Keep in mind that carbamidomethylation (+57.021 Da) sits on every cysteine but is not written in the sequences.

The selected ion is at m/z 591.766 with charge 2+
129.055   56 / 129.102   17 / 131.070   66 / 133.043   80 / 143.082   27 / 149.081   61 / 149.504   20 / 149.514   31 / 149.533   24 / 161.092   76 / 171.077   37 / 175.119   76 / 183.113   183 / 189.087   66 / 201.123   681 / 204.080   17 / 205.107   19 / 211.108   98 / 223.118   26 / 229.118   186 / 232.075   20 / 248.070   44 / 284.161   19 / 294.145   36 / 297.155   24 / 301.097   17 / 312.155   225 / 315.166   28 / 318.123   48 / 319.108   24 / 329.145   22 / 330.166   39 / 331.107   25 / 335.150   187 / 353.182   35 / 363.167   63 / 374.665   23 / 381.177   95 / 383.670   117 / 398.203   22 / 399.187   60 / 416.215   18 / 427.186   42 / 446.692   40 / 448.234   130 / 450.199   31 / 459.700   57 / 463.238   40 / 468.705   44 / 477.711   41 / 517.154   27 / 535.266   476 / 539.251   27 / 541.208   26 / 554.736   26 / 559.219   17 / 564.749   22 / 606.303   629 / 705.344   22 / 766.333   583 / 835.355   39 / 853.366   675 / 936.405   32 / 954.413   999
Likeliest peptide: EVTSCASICR
Assignment confidence: 0.99
Other possibilities: -
Elemental formula: C45H79N15O18S2 | Monoisotopic mass: 1181.5169 Da | Matched intensity: 83% | Protein match: cGMP-dependent protein kinase (PKG, A0A509AKL0) | Protein positions: 262-271 | Measured neutral mass: 1181.517 Da | Order not shown by the fragments: E1-V2
Ion assignments:
133.043,immonium C(cam)
161.092,internal TS-CO
171.077,internal TS-H2O
175.119,y1
189.087,internal TS
201.123,a2
204.080,internal CA-CO
211.108,b2-H2O
229.118,b2
232.075,internal CA
248.070,internal SC
301.097,internal SCA-H2O
312.155,b3-H2O
318.123,y2-NH3
319.108,internal SCA
330.166,b3
335.150,y2
374.665,y6-H2O++
383.670,y6++
399.187,b4-H2O
427.186,y7++
448.234,y3
468.705,y8-H2O++
477.711,y8++
535.266,y4
559.219,b5-H2O
606.303,y5
766.333,y6
835.355,y7-H2O
853.366,y7
936.405,y8-H2O
954.413,y8

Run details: Material from Plasmodium berghei anka was analysed. The study looks for proteins that bind the cGMP-dependent protein kinase (PKG) in malaria parasites, and how its partner ICM1 controls calcium signals. Anti-HA co-immunoprecipitations from HA-tagged PKG or ICM1 parasites, with or without the PKG inhibitor Compound A, were compared with immunoprecipitations from untagged wild type non-activated gametocytes. This dataset holds two Plasmodium berghei gametocyte runs, probably one negative control and one tagged immunoprecipitation. Sample details: strain: ANKA; material: gametocytes; extract: anti-HA co-immunoprecipitation.